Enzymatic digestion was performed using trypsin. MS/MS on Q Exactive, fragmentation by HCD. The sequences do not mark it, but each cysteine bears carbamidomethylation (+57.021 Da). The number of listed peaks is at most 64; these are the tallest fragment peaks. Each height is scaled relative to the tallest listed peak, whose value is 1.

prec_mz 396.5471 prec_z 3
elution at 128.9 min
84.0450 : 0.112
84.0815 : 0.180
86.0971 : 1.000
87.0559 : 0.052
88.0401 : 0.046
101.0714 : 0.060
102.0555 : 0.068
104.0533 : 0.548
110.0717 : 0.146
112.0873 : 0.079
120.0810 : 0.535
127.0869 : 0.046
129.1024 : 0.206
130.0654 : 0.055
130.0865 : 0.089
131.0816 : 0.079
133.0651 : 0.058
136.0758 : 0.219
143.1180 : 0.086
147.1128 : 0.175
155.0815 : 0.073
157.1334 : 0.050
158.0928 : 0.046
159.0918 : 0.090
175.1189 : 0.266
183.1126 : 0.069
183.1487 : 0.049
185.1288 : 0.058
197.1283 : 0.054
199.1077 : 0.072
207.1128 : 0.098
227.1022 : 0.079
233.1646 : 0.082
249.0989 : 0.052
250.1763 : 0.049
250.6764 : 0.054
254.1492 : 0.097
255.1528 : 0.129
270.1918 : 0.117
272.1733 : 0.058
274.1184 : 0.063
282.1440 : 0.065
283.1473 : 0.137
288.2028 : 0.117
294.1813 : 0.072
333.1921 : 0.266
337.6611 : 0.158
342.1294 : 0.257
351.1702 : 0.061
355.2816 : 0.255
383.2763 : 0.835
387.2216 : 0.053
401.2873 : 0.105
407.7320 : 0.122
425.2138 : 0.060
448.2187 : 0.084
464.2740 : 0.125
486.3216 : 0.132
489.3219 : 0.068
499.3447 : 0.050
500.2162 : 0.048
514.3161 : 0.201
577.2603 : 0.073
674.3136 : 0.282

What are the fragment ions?
Imm-E-H2O (84.0450), Imm-K-NH3 (84.0815), Imm-L/I (86.0971), Imm-D (88.0401), Imm-E (102.0555), Imm-M (104.0533), Imm-R-NH3 (112.0873), b2-NH3++ (127.0869), y1-H2O+ (129.1024), y1-NH3+ (130.0865), y1+ (147.1128), Imm-W (159.0918), int(PE-CO) (199.1077), int(PE) (227.1022), b2+ (270.1918), y2+ (333.1921), y5++ (337.6611), int(PED) (342.1294), a3+ (355.2816), b3+ (383.2763), y3+ (448.2187), a4+ (486.3216), b4+ (514.3161), y4+ (577.2603), y5+ (674.3136)

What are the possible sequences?
- RLLMPEDWK (prob. 99%)

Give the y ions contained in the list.
y1, y2, y3, y4 and y5.

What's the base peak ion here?
The ion observed at m/z 86.0971 is Imm-L/I. It represents the immonium ion of leucine or isoleucine.